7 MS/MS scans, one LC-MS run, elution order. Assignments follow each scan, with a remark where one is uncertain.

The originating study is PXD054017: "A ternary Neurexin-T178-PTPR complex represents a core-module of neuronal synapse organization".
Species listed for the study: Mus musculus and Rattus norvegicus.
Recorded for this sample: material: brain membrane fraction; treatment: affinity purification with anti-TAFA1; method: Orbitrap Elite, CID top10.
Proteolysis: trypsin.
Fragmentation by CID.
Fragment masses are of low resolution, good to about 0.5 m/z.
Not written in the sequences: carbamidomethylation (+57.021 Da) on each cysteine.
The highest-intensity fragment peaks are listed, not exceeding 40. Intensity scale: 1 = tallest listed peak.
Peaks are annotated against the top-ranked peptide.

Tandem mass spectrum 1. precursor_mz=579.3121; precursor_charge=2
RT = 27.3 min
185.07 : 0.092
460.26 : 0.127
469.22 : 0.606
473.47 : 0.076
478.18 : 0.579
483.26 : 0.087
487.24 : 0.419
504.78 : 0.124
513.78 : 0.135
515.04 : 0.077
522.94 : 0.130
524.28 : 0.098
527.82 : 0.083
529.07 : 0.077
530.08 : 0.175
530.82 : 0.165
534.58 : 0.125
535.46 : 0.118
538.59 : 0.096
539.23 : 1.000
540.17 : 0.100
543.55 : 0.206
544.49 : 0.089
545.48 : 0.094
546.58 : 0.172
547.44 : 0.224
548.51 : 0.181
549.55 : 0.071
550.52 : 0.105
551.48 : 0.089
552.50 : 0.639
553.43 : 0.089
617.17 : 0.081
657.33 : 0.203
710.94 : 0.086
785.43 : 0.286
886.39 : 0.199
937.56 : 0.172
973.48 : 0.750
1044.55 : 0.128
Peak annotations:
* 460.26 = y4
* 657.33 = y6 +QS[Dehydrated]
* 785.43 = y7 +Q
* 886.39 = y8 +T
* 973.48 = y9 +S
* 487.24 = y9(2+)
* 1044.55 = y10 +A
* 522.94 = y10(2+)
* 185.07 = b2 +LA
* 513.78 = y10-H2O(2+)
* 483.26 = b5-H2O
Best candidate: LASTQQS[Dehydrated]LAEK 0.65; or LAST[Dehydrated]QQSLAEK 0.10; or LASTQQSLAE[Dehydrated]K 0.05; or something else 0.20
Positional isomers that this scan does not fully resolve.
Neutral mass: 1156.610 Da

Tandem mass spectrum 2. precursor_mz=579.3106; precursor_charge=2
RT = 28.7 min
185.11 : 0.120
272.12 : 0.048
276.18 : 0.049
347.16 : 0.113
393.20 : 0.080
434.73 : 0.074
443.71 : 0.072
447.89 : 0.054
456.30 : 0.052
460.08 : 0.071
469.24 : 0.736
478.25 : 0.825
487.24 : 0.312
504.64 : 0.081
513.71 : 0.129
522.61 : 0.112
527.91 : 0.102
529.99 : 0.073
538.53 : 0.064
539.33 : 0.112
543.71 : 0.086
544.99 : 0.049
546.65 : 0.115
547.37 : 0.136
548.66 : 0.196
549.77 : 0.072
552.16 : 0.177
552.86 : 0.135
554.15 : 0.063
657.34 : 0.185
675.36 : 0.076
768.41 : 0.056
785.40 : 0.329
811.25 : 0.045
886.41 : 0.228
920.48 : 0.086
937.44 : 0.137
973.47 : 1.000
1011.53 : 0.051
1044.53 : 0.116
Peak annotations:
* 276.18 = y2 +EK
* 347.16 = y3 +A
* 657.34 = y6 +QS[Dehydrated]L
* 785.40 = y7 +Q
* 393.20 = y7(2+)
* 886.41 = y8 +T
* 443.71 = y8(2+)
* 973.47 = y9 +S
* 487.24 = y9(2+)
* 1044.53 = y10 +A
* 522.61 = y10(2+)
* 185.11 = b2 +LA
* 272.12 = b3 +S
* 1011.53 = b10
* 768.41 = y7-NH3
* 434.73 = y8-H2O(2+)
* 478.25 = y9-H2O(2+)
* 513.71 = y10-H2O(2+)
Best candidate: LASTQQS[Dehydrated]LAEK 0.25; or LAST[Dehydrated]QQSLAEK 0.05; or something else 0.70
Positional isomers that this scan does not fully resolve.
Neutral mass: 1156.607 Da

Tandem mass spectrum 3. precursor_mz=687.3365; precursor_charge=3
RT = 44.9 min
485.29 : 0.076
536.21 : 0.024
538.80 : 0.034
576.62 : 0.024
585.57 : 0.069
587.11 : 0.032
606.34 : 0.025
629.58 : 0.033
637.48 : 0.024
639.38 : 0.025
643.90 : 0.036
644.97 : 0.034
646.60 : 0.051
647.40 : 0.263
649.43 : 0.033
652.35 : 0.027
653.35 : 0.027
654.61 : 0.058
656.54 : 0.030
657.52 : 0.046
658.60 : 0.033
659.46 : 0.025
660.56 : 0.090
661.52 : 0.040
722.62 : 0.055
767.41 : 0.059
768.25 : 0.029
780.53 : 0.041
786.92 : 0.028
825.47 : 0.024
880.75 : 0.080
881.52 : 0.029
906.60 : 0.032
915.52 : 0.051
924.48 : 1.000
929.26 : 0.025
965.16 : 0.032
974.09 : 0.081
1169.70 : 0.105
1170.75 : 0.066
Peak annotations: no ion series assigned
Best candidate: unassigned
Neutral mass: 2058.988 Da

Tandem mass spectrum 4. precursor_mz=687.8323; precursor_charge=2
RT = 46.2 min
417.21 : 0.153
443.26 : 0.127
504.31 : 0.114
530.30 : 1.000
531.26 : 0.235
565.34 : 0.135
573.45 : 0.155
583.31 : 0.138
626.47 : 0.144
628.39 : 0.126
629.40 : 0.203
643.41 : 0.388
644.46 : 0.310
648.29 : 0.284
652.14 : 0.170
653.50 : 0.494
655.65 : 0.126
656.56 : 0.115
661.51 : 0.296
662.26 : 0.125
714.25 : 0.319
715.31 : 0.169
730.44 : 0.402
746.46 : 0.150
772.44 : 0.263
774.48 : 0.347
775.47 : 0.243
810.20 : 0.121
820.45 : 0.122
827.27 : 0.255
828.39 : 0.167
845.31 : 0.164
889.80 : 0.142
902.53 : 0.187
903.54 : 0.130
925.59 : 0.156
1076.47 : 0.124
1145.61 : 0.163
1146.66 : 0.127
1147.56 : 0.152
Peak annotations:
* 443.26 = y4
* 530.30 = y5 +S
* 643.41 = y6 +L
* 774.48 = y7 +M
* 902.53 = y8 +Q
* 845.31 = b7
* 583.31 = b5-H2O
* 714.25 = b6-H2O
* 531.26 = y5 iso1
* 903.54 = y8 iso1
Best candidate: EVDEQMLSVQS[Dehydrated]K 0.75; or EVDEQMLS[Dehydrated]VQSK 0.10; or something else 0.15
Positional isomers that this scan does not fully resolve.
From protein: Tubulin beta-4A chain (Tubb4a, Q9D6F9)
Taxon: Mus musculus
Neutral mass: 1373.650 Da

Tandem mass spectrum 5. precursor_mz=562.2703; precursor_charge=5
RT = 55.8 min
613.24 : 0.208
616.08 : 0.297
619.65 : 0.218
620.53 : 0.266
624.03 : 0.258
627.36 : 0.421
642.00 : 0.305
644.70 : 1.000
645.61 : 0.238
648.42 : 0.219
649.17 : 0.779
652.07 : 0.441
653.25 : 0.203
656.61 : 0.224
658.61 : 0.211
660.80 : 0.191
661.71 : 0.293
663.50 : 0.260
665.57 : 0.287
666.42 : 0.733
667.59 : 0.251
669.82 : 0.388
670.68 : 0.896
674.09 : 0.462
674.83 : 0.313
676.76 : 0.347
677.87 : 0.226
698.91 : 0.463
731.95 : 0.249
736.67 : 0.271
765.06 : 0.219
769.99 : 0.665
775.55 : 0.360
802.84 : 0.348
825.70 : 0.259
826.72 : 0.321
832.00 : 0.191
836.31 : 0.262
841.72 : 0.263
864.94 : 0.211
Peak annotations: no ion series assigned
Best candidate: no confident match
Neutral mass: 2806.315 Da

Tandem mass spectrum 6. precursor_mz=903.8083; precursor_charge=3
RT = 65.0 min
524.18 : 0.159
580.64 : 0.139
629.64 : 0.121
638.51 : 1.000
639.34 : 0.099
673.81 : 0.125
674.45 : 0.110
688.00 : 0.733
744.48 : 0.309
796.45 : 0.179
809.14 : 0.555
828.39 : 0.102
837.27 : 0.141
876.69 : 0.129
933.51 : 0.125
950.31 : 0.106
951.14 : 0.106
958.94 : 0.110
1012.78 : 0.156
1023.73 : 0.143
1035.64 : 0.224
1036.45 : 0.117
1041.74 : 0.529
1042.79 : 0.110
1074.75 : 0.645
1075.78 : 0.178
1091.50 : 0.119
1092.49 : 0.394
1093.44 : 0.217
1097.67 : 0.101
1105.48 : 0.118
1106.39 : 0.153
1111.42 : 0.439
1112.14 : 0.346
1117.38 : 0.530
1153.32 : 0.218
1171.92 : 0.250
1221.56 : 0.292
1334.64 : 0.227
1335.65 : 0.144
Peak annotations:
* 796.45 = b7
* 933.51 = b8 +H
* 524.18 = b9(2+) +N
* 638.51 = b11(2+) +IN[Deamidated]
* 688.00 = b12(2+) +V
* 744.48 = b13(2+) +L
* 809.14 = b14(2+) +E
* 837.27 = b15(2+) +G
* 958.94 = b17(2+) +NE
* 828.39 = b15-H2O(2+)
Best candidate: IQVRLGEHNIN[Deamidated]VLEGNEQFVNSAK 0.65; or LQVRLGEHNIDVLEGGEQFIDAEK 0.20; or something else 0.15
Neutral mass: 2708.403 Da

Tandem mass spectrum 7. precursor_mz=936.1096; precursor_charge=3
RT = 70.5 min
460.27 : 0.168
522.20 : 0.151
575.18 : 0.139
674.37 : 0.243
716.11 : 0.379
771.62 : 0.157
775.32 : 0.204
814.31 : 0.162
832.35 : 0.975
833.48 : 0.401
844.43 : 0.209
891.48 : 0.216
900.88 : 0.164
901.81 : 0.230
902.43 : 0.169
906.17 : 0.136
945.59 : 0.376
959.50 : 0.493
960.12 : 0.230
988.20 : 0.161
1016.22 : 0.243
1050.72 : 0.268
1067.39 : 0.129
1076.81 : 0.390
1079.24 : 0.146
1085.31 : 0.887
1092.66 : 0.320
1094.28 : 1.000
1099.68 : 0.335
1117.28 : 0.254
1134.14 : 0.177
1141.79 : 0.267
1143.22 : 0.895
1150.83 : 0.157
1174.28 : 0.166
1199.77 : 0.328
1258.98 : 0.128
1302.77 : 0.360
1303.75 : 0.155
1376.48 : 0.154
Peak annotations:
* 460.27 = y4
* 575.18 = y5 +D
* 674.37 = y6 +V
* 775.32 = y7 +T
* 832.35 = y8 +G
* 945.59 = y9 +L
* 1092.66 = y10 +F
* 1302.77 = y12 +PL
* 716.11 = y13(2+) +K
* 844.43 = y15(2+) +EQ
* 902.43 = y16(2+) +D
* 959.50 = y17(2+) +D
* 1016.22 = y18(2+) +I
* 1099.68 = y19(2+) +S[Phospho]
* 1143.22 = y20(2+) +S
* 1199.77 = y21(2+) +I
* 522.20 = b5
* 1376.48 = b12
* 988.20 = b17(2+)
* 1174.28 = b21(2+)
* 1050.72 = y19-H3PO4(2+)
* 1094.28 = y20-H3PO4(2+)
* 1134.14 = y20-H2O(2+)
* 1150.83 = y21-H3PO4(2+)
* 1067.39 = b19(2+) or b20-H3PO4(2+)
* 833.48 = y8 iso1
* 1303.75 = y12 iso1
Best candidate: SSSFISS[Phospho]IDDEQKPLFLGTVDSTPR 0.85; or SSSFIS[Phospho]SIDDEQKPLFLGTVDSTPR 0.10
Positional isomers that this scan does not fully resolve.
PTMs: phosphorylation on S7
Precursor error: -1.4 ppm
Bonds covered: 16 of 24
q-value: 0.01
Neutral mass: 2805.307 Da
Order not fixed by the main ion series: S1-F4, E11-Q12, P14-L15, S22-R25